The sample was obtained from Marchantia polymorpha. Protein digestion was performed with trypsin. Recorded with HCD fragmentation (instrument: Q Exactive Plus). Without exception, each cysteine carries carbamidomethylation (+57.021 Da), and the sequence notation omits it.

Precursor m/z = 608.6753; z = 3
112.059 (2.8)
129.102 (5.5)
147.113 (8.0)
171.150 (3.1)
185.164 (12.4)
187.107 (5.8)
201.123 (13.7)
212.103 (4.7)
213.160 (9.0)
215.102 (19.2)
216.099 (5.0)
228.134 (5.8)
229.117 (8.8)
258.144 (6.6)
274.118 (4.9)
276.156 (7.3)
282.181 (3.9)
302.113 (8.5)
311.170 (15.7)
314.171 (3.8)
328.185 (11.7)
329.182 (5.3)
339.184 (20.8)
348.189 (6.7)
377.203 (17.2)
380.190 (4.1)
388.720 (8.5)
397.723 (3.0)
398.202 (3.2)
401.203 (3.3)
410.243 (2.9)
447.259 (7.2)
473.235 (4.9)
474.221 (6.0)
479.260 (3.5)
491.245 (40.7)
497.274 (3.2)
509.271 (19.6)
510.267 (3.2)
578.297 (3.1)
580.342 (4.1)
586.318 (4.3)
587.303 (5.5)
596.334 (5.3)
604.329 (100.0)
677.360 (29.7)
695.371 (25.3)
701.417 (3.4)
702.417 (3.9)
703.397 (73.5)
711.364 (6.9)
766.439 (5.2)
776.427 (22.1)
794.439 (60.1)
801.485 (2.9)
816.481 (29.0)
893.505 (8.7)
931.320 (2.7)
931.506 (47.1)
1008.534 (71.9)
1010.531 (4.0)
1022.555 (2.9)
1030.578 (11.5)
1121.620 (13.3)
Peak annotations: 147.113 y1, 276.156 y2, 377.203 y3, 491.245 y4, 604.329 y5, 703.397 y6, 816.481 y7, 931.506 y8, 1030.578 y9, 509.271 b5, 695.371 b7, 794.439 b8, 893.505 b9, 1008.534 b10, 1121.620 b11, 129.102 y1-H2O, 258.144 y2-H2O, 473.235 y4-H2O, 474.221 y4-NH3, 586.318 y5-H2O, 587.303 y5-NH3, 677.360 b7-H2O, 776.427 b8-H2O, 185.164 int LV-CO, 187.107 int VS, 201.123 int DL-CO, 212.103 int PN, 213.160 int LV, 215.102 int VD, 216.099 int NT, 228.134 int IN, 229.117 int DL, 311.170 int PNV, 314.171 int VVD, 328.185 int VDL, 329.182 int INT, 398.202 int PNVS, 401.203 int SVVD, 497.274 int PNVSV
First choice: VPTPNVSVVDLVINTEK
Estimated confidence: 0.98
Molecular formula: C81H138N20O27
Theoretical neutral mass: 1823.0040 Da
Precursor error: +0.0 ppm
Matched intensity: 85%
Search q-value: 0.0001
Source protein: Glyceraldehyde-3-phosphate dehydrogenase (AXG93_812s1060, A0A176VZ06)
Residues: 327-343
Taxon: Marchantia polymorpha